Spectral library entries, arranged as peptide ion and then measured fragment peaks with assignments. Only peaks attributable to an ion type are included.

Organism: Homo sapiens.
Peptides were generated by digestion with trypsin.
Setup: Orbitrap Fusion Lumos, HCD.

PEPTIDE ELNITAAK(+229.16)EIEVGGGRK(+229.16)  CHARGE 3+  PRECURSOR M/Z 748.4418
200.14  0.11 [LN-28 internal]
215.14  0.47 [a2]
225.12  0.12 [b2-18]
228.13  0.10 [LN internal]
230.17  0.65 [cleaved tag]
243.13  0.21 [b2]
339.17  0.28 [b3-18]
357.18  0.31 [b3]
376.28  0.34 [y1]
401.76  0.31 [y6^2+]
522.82  0.10 [y8^2+]
558.35  0.13 [AK(+229.16)E internal]
629.72  0.19 [y14^3+]
667.73  0.29 [y15^3+]
686.41  0.13 [y5-17]
703.44  0.17 [y5]
705.43  0.15 [y16^3+]
742.44  0.59 [precursor-18^3+]
765.97  0.14 [y10^2+]
801.49  0.29 [y11^2+]
828.49  0.12 [y12-17^2+]
837.01  0.53 [y12^2+]
879.02  0.30 [y13-17^2+]
887.53  1.00 [y13^2+]
914.52  0.12 [y7-17]
931.55  0.13 [y7]
944.07  0.26 [y14^2+]
992.58  0.12 [y15-17^2+]
1001.10  0.35 [y15^2+]
1173.68  0.10 [y9]
1199.68  0.11 [b9]
Estimated confidence: 99%

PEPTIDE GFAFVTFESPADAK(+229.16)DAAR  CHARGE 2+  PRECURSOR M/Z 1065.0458
120.08  0.39 [immonium F]
175.12  0.13 [y1]
177.10  0.46 [a2]
191.12  0.13 [FA-28 internal]
205.10  0.41 [b2]
219.11  0.11 [FA internal]
230.17  0.17 [cleaved tag]
276.13  1.00 [b3]
284.12  0.06 [PAD internal]
317.19  0.47 [y3]
395.21  0.22 [a4]
423.20  0.22 [b4]
432.22  0.09 [y4]
544.33  0.08 [DAK(+229.16) internal]
572.32  0.16 [y9^2+]
605.31  0.05 [b6-18]
615.83  0.18 [y10^2+]
753.89  0.14 [y12^2+]
804.42  0.22 [y13^2+]
843.49  0.14 [y6-17]
853.94  0.12 [y14^2+]
860.52  0.85 [y6]
927.48  0.11 [y15^2+]
963.00  0.11 [y16^2+]
975.55  0.10 [y7]
1056.05  0.08 [precursor-18^2+]
1126.61  0.08 [y9-17]
1143.63  0.62 [y9]
1230.66  0.57 [y10]
1341.69  0.07 [y11-18]
1359.70  0.38 [y11]
1506.77  0.32 [y12]
1607.82  0.48 [y13]
Estimated confidence: 99%

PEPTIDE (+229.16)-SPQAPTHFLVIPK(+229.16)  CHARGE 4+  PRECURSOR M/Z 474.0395
110.07  0.22 [immonium H]
120.08  0.13 [immonium F]
230.17  0.21 [cleaved tag]
237.17  0.47 [y2^2+]
257.14  0.01 [HF-28 internal]
261.16  0.02 [FL internal]
285.14  0.03 [HF internal]
317.20  0.07 [b1]
336.17  0.02 [PTH internal]
376.28  0.51 [y1]
465.75  0.24 [b7-18^2+]
483.24  0.03 [PTHF internal]
539.29  0.03 [b8-18^2+]
542.31  0.08 [b3]
548.29  1.00 [b8^2+]
585.36  0.02 [a4]
586.41  0.02 [y3]
595.83  0.02 [b9-18^2+]
596.32  0.04 [b4-17]
604.84  0.57 [b9^2+]
613.35  0.20 [b4]
654.37  0.11 [b10^2+]
783.46  0.03 [a6]
793.44  0.08 [b6-18]
811.45  0.30 [b6]
948.51  0.05 [b7]
Estimated confidence: 99%